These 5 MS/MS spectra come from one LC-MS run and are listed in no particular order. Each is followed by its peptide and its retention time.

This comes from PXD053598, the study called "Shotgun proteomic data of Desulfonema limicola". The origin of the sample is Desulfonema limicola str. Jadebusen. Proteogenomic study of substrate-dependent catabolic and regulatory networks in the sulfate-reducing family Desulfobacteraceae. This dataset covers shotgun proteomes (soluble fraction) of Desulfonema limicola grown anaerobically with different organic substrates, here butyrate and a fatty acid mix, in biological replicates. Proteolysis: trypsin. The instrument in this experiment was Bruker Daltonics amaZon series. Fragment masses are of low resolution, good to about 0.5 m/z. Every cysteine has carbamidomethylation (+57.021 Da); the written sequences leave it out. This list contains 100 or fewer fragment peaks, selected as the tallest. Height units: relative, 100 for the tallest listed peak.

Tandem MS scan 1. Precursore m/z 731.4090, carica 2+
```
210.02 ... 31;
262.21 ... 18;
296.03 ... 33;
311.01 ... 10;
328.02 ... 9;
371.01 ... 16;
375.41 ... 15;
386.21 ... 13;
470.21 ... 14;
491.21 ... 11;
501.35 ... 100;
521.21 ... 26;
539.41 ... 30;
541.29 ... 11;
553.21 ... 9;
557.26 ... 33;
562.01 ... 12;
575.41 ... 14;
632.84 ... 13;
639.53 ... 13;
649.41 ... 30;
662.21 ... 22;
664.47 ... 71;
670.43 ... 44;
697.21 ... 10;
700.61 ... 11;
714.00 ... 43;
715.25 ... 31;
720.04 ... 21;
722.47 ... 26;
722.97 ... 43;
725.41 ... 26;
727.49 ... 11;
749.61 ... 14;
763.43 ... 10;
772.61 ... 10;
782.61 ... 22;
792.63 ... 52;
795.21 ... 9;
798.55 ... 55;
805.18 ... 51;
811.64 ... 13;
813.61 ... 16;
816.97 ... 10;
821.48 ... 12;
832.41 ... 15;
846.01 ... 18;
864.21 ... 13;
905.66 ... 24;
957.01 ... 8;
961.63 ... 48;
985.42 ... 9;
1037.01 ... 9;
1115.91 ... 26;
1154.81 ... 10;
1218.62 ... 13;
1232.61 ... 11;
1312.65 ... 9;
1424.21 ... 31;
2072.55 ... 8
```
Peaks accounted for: 386.21 = y3-H2O, 501.35 = y4, 539.41 = b5-H2O, 557.26 = b5, 575.41 = y9++, 639.53 = y10++, 664.47 = y5, 670.43 = b6, 722.47 = p-H2O++, 792.63 = y6, 798.55 = b7, 905.66 = y7, 961.63 = b8
Candidate: IAQIMIQYPQTR
Match probability: 0.99
Recorded at 95.0 min

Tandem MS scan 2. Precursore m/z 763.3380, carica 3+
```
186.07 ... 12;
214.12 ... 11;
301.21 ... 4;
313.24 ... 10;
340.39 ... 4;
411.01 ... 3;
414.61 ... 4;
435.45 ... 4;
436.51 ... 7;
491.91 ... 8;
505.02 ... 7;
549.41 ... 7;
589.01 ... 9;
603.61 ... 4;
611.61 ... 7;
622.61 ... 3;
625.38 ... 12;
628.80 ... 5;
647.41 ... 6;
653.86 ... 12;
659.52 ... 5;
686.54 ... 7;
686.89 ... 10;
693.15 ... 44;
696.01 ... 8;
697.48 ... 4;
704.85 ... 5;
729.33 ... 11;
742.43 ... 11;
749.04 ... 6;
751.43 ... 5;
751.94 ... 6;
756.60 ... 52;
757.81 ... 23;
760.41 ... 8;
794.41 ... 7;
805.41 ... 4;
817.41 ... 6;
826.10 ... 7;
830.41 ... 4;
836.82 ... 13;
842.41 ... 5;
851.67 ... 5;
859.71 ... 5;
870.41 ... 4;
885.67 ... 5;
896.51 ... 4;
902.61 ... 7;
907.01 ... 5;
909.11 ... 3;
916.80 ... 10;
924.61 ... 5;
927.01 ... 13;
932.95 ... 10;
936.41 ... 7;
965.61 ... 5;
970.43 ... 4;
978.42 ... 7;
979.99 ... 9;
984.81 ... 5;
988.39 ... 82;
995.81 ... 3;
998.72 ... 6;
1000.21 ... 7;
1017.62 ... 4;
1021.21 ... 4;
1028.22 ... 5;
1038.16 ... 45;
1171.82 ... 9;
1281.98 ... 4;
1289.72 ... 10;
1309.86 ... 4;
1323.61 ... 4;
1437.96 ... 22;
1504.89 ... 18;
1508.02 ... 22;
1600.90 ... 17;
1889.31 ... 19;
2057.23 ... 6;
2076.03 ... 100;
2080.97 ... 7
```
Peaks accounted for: 186.07 = a2, 214.12 = b2, 313.24 = b3, 435.45 = y3, 491.91 = y8++, 589.01 = y10++, 611.61 = y16+++, 625.38 = b12++, 653.86 = b13++, 742.43 = b8-NH3, 756.60 = y13-H2O++, 794.41 = y6, 836.82 = y15++, 851.67 = y7, 896.51 = b9, 916.80 = y16++, 965.61 = y8-NH3, 988.39 = y18++, 1038.16 = y19++, 1289.72 = b13-NH3, 1437.96 = b14, 1600.90 = y14
Candidate: NVVSGCAAHTDHGMGMLDLFR
Match probability: 0.99
Recorded at 116.0 min

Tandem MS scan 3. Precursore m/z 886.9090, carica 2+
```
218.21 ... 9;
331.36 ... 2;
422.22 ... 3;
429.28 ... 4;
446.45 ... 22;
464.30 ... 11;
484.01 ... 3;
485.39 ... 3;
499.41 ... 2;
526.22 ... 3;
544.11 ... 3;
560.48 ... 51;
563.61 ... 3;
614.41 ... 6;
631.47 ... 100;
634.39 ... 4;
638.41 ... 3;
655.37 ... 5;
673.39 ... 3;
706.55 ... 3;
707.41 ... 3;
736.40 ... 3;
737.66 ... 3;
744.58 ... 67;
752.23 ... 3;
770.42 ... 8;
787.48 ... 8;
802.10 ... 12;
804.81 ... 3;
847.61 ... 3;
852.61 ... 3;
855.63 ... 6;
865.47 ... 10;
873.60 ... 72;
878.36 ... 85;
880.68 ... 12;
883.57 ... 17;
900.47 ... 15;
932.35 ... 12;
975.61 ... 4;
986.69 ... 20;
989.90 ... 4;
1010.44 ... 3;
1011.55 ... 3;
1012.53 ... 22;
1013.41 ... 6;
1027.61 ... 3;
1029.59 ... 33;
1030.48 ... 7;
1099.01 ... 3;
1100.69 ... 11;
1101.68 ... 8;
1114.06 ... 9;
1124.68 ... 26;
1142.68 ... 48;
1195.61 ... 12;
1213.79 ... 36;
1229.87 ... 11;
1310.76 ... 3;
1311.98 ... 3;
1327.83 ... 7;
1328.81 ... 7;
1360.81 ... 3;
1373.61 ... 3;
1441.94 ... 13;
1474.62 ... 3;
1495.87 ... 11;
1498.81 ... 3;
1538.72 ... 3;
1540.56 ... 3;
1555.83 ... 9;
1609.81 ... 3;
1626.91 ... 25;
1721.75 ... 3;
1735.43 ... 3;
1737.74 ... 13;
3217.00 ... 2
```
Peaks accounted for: 218.21 = y2, 331.36 = y3, 446.45 = y4, 526.22 = b5-H2O, 560.48 = y5, 614.41 = y6-NH3, 631.47 = y6, 655.37 = b6-H2O, 673.39 = b6, 737.66 = y13++, 744.58 = y7, 770.42 = b7-NH3, 787.48 = b7, 802.10 = y14++, 855.63 = y8-H2O, 873.60 = y8, 878.36 = p-H2O++, 883.57 = b8-NH3, 900.47 = b8, 986.69 = y9, 1012.53 = b9-NH3, 1013.41 = b9-NH3 iso1, 1029.59 = b9, 1030.48 = b9 iso1, 1100.69 = y10, 1101.68 = y10 iso1, 1124.68 = b10-H2O, 1142.68 = b10, 1195.61 = b11-H2O, 1213.79 = b11, 1229.87 = y11, 1310.76 = b12-NH3, 1327.83 = b12, 1328.81 = b12 iso1, 1538.72 = b14-NH3, 1555.83 = b14, 1609.81 = b15-NH3, 1626.91 = b15
Candidate: GIEDEENLEIANDLAK
Match probability: 0.99
Recorded at 111.6 min

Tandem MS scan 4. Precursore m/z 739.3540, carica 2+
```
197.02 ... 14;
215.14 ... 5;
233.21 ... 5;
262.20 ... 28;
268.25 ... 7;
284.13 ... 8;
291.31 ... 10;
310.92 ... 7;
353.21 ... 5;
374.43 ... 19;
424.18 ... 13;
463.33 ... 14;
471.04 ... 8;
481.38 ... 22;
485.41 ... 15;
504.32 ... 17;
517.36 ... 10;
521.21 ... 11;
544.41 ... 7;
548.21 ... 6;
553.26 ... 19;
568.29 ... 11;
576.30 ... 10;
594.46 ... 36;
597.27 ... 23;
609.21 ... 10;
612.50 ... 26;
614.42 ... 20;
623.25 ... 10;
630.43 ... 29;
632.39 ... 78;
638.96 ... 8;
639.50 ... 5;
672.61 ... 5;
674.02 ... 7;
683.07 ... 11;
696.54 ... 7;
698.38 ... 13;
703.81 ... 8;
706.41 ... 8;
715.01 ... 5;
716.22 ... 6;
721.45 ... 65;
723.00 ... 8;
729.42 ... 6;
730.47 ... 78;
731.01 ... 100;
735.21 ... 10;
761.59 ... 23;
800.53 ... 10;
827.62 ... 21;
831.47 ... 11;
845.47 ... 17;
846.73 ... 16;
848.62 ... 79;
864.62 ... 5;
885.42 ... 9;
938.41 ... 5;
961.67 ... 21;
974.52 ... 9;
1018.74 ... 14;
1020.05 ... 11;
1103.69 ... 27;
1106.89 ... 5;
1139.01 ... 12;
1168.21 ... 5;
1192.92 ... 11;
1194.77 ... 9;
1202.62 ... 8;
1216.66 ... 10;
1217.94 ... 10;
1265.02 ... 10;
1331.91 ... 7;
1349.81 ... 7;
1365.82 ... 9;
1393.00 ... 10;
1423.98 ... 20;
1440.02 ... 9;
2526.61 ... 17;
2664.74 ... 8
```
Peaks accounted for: 215.14 = b2, 262.20 = y2, 268.25 = b3-H2O, 481.38 = y8++, 504.32 = y4, 517.36 = b6, 544.41 = y10-H2O++, 553.26 = y10++, 597.27 = y11++, 612.50 = b7-H2O, 630.43 = b7, 632.39 = y12++, 674.02 = y13-H2O++, 683.07 = y13++, 730.47 = p-H2O++, 761.59 = y6, 827.62 = b9-H2O, 831.47 = y7-NH3, 845.47 = b9, 848.62 = y7, 961.67 = y8, 974.52 = b10, 1018.74 = y9, 1103.69 = b11, 1192.92 = y11, 1216.66 = b12, 1331.91 = b13
Candidate: ITASSGLSQEEIDK
Match probability: 0.99
Recorded at 57.0 min

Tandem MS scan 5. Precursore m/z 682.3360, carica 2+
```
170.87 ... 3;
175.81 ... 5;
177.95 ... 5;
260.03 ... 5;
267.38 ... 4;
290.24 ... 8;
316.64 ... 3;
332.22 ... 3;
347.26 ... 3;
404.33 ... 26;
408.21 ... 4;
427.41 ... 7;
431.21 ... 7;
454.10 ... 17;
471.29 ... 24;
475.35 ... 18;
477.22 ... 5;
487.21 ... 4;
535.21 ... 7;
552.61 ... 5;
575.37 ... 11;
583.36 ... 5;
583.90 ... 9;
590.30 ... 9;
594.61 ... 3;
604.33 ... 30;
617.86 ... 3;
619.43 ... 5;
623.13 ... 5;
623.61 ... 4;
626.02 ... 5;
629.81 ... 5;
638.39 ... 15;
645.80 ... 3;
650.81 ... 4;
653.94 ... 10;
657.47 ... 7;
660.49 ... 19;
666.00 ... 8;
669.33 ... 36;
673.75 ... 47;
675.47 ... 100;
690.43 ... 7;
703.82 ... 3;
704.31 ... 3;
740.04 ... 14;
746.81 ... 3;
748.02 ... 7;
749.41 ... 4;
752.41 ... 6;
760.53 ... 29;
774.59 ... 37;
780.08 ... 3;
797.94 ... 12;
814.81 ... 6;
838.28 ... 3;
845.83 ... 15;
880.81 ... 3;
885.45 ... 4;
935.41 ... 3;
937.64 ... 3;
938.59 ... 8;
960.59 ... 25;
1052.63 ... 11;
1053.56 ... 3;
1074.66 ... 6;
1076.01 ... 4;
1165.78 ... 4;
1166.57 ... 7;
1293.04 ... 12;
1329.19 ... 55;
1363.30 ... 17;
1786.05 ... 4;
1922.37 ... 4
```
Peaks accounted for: 290.24 = y2, 404.33 = y3, 427.41 = b4, 475.35 = y4, 583.36 = y10++, 590.30 = b5, 604.33 = y5, 657.47 = y6-H2O, 673.75 = p-H2O++, 675.47 = y6, 760.53 = b7, 774.59 = y7, 937.64 = y8, 960.59 = b9, 1052.63 = y9, 1053.56 = y9 iso1, 1074.66 = b10, 1165.78 = y10
Candidate: VVLDYVAEANDR
Match probability: 0.99
Recorded at 82.5 min